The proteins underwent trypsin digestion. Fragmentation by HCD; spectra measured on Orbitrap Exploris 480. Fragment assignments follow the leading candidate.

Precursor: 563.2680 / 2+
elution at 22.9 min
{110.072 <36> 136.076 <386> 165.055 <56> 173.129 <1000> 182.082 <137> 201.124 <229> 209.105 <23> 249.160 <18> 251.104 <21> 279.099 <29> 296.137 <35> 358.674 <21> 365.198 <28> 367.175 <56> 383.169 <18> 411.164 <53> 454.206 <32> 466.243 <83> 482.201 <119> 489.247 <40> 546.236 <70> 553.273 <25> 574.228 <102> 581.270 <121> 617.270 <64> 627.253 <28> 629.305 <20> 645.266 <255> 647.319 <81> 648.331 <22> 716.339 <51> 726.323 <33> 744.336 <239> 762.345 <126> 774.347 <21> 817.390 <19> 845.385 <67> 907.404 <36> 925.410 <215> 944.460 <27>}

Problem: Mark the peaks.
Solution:
m/z 110.072: Imm-H
m/z 136.076: Imm-Y
m/z 173.129: a2
m/z 182.082: y1
m/z 201.124: b2
m/z 209.105: internal-HA
m/z 251.104: internal-YD-CO
m/z 279.099: internal-YD
m/z 296.137: internal-TGH
m/z 365.198: internal-GHAV
m/z 367.175: internal-TGHA
m/z 411.164: internal-DTGH
m/z 454.206: y8-H2O^2
m/z 489.247: y4
m/z 629.305: y6-H2O
m/z 647.319: y6
m/z 744.336: y7-H2O
m/z 762.345: y7
m/z 774.347: b7
m/z 817.390: a8
m/z 845.385: b8
m/z 907.404: y8-H2O
m/z 925.410: y8
m/z 944.460: b9

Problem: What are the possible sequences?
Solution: SLYDTGHAVY - 99%

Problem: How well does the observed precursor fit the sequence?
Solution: The error is +6.8 ppm relative to the theoretical m/z of 563.2642.

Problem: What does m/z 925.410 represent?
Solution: m/z 925.410 is assigned as y8, that is, the last 8 residues (YDTGHAVY), charge 1+.

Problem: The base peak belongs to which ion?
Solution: Identity of m/z 173.129: a2 - the first 2 residues (SL), charge 1+, minus CO.